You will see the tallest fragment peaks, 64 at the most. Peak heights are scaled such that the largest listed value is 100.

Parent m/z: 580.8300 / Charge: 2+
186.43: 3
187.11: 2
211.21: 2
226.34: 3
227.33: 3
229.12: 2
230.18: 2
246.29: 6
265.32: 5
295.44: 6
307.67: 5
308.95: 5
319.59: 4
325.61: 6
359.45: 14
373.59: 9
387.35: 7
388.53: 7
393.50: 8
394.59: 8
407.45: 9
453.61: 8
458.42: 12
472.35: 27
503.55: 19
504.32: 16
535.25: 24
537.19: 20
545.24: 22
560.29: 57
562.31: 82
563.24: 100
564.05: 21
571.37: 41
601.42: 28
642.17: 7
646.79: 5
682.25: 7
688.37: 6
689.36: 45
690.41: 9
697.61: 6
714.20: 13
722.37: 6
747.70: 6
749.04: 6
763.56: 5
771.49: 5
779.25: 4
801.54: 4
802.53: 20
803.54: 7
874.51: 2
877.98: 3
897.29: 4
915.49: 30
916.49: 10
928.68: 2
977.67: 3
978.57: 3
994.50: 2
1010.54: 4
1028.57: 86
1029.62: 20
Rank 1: VLM(ox)SIELLLN
Chance of being right: 90%
Formula: C52H93N11O16S; Calculated mass: 1159.6522 Da; Error: -5.9 ppm; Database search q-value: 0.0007; Neutral mass: 1159.645 Da; Specificity: one end was not made by the enzyme; Residues the ladder does not order: V1-M3, S4-I5
Ions assigned:
246.29	y2
472.35	y4
601.42	y5
801.54	y7
560.29	b5
689.36	b6
802.53	b7
915.49	b8
1028.57	b9
229.12	y2-NH3
1010.54	b9-H2O
571.37	prec-H2O++
690.41	b6 13C
803.54	b7 13C
916.49	b8 13C
1029.62	b9 13C

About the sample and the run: Sample source (organism): Synechocystis sp. PCC 6803. The sample was digested using trypsin. Note that the instrument was LTQ Orbitrap Velos. Fragment masses are of low resolution, good to about 0.5 m/z.